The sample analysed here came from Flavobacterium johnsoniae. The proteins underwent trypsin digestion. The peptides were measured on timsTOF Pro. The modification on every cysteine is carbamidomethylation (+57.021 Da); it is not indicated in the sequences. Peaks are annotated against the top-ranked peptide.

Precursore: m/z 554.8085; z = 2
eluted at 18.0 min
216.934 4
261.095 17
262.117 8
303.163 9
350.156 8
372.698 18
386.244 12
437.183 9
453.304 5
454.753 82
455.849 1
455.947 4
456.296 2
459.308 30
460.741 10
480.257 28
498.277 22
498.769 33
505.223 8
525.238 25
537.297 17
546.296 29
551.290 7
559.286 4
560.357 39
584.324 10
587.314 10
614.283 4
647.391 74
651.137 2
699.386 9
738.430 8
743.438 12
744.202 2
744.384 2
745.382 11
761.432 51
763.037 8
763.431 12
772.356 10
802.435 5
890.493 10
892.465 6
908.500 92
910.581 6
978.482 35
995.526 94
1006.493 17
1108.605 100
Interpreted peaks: 459.308 -> y4, 560.357 -> y5 +T, 647.391 -> y6 +S, 761.432 -> y7 +N, 908.500 -> y8 +F, 454.753 -> y8^2, 995.526 -> y9 +S, 498.277 -> y9^2, 890.493 -> y8-18, 546.296 -> prec-17^2, 386.244 -> internal TGKV
Putative IDs:
1) ISFNSTGKVR [99%]
Formula: C48H81N15O15
Calculated mass: 1107.6037 Da
Precursor mass error: -1.1 ppm
Species: Flavobacterium johnsoniae
Measured neutral mass: 1107.602 Da